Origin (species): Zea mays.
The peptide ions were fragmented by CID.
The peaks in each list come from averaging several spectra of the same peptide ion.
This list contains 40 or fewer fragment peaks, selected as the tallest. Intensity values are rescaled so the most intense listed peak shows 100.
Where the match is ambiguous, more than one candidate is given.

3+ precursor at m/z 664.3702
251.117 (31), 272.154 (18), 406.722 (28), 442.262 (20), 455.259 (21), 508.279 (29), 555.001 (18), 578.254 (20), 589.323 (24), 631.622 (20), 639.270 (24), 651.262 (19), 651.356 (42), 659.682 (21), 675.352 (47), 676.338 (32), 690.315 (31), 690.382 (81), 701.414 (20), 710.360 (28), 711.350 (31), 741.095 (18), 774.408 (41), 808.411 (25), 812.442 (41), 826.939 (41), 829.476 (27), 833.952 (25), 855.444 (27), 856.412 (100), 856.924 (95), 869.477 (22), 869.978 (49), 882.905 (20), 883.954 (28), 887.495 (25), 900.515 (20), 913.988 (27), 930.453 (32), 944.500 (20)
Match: AVLHPTAPLFDQELQALK (high)
Modified residues: none
Formula: C92H147N23O26
Monoisotopic mass: 1990.0888 Da
Order not fixed by the main ion series: A1-A7, P8-L9, L14-K18
Fragment matches:
m/z 690.382: b7
m/z 651.356: y11^2+
m/z 812.442: y7-17
m/z 710.360: b13^2+
m/z 406.722: y7-17^2+
m/z 829.476: y7
m/z 913.988: b17-18^2+
m/z 442.262: y4-17
m/z 944.500: y8
m/z 900.515: b9
m/z 701.414: y6